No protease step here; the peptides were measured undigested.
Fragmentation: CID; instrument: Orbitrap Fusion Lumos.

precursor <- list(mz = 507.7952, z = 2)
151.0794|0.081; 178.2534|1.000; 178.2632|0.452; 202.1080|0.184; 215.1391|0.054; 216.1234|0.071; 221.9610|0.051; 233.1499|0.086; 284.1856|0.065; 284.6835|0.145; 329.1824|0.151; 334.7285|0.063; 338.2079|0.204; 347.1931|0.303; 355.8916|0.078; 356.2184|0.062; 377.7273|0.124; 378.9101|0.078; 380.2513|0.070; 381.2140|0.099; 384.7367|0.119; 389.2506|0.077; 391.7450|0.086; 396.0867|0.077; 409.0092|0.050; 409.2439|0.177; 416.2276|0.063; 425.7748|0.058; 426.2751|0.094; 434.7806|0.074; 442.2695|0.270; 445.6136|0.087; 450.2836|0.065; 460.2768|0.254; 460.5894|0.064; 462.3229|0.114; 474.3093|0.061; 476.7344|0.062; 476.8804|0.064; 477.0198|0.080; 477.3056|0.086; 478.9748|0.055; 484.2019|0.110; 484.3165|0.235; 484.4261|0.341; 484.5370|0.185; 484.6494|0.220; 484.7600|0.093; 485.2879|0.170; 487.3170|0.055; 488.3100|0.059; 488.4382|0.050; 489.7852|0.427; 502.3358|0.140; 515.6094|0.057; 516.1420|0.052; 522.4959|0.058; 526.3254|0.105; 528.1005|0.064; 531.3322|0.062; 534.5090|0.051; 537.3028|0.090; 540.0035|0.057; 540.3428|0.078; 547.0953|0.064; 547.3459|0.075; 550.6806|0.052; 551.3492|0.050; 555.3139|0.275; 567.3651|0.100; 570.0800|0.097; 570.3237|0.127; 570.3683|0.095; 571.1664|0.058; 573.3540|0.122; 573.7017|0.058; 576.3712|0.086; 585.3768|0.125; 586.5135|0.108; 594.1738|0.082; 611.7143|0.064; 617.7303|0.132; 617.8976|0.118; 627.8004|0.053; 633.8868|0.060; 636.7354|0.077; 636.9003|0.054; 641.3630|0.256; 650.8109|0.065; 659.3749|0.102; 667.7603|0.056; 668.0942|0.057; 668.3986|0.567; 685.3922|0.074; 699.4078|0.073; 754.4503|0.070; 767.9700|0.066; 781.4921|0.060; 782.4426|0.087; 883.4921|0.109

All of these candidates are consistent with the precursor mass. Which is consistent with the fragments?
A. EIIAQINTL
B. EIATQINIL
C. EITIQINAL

Candidate A: EIIAQINTL. b and y ions matched: 9 for A, 1 for B and 1 for C.

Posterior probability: 99%
Ion assignments: 215.1391 a2; 233.1499 y2; 329.1824 y3-H2O; 338.2079 b3-H2O; 347.1931 y3; 356.2184 b3; 409.2439 b4-H2O; 426.2751 internal IIAQ; 442.2695 y4-H2O; 460.2768 y4; 537.3028 b5-H2O; 555.3139 b5; 570.3237 y5-H2O; 641.3630 y6-H2O; 659.3749 y6; 668.3986 b6; 754.4503 y7-H2O; 782.4426 b7; 883.4921 b8